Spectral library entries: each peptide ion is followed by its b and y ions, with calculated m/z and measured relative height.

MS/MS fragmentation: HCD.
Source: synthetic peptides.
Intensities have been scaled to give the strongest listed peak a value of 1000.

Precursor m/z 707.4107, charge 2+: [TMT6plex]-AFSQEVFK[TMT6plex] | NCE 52
301.207[1000] b1
376.276[210] y1
448.276[350] b2
523.344[120] y2
535.308[260] b3
622.413[30] y3
663.366[170] b4
792.409[80] b5

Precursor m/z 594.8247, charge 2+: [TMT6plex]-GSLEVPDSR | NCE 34
175.119[40] y1
262.151[1000] y2
287.192[20] b1
374.224[20] b2
474.231[10] y4
487.308[20] b3
616.350[90] b4
715.419[60] b5
927.498[140] b7

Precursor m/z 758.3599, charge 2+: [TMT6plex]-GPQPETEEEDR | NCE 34
175.119[1000] y1
287.192[370] b1
290.146[520] y2
384.244[30] b2
419.188[210] y3
502.712[20] y8 2+
512.303[640] b3
548.231[210] y4
615.268[30] y10 2+
677.274[30] y5
738.398[270] b5
778.321[180] y6
839.446[90] b6
907.364[20] y7
968.489[220] b7
1004.417[340] y8
1097.531[170] b8
1226.574[190] b9
1229.528[150] y10
1341.601[280] b10

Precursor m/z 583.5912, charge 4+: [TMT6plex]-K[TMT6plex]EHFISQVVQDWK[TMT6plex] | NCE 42
281.681[10] y2 2+
285.181[30] b3 3+
334.204[70] b4 3+
358.739[140] b2 2+
371.899[40] b5 3+
376.276[630] y1
400.910[60] b6 3+
427.268[880] b3 2+
443.596[30] b7 3+
500.803[1000] b4 2+
557.345[560] b5 2+
562.355[620] y2
587.428[20] b1
600.861[500] b6 2+
664.890[770] b7 2+
677.382[350] y3
714.424[140] b8 2+
716.471[50] b2
763.958[10] b9 2+
805.441[260] y4
853.530[50] b3
904.509[40] y5
1000.598[20] b4
1113.682[10] b5
1200.714[10] b6

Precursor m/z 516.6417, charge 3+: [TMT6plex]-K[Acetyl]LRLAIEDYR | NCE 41
175.119[190] y1
335.234[90] b3 2+
338.182[1000] y2
391.776[10] b4 2+
400.276[100] b1
427.295[60] b5 2+
453.209[30] y3
483.837[40] b6 2+
513.360[40] b2
548.358[80] b7 2+
582.252[30] y4
605.871[320] b8 2+
695.336[20] y5
766.373[30] y6
879.457[20] y7

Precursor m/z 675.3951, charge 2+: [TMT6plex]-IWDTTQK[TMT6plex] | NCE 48
343.254[1000] b1
376.276[630] y1
504.334[240] y2
529.334[120] b2
605.382[140] y3
644.361[590] b3
706.430[160] y4
745.408[80] b4
821.457[60] y5
846.456[40] b5
1007.536[50] y6

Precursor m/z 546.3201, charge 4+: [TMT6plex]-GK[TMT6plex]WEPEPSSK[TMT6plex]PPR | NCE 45
175.119[540] y1
272.172[110] y2
287.192[150] b1
322.728[200] b2 2+
333.205[30] y7 3+
363.745[20] y4 2+
369.224[550] y3
407.261[50] y5 2+
415.768[330] b3 2+
450.777[50] y6 2+
480.289[1000] b4 2+
499.303[850] y7 2+
528.816[180] b5 2+
563.825[40] y8 2+
593.337[480] b6 2+
605.352[80] b10 3+
612.351[220] y9 2+
641.863[20] b7 2+
644.450[80] b2
670.054[50] b12 3+
676.872[40] y10 2+
685.379[50] b8 2+
726.482[40] y4
728.895[40] b9 2+
813.514[60] y5
830.529[50] b3
900.546[130] y6
959.571[120] b4
997.599[500] y7
1004.577[20] b12 2+
1126.642[60] y8
1185.667[50] b6
1223.695[270] y9
1352.737[50] y10
1538.816[20] y11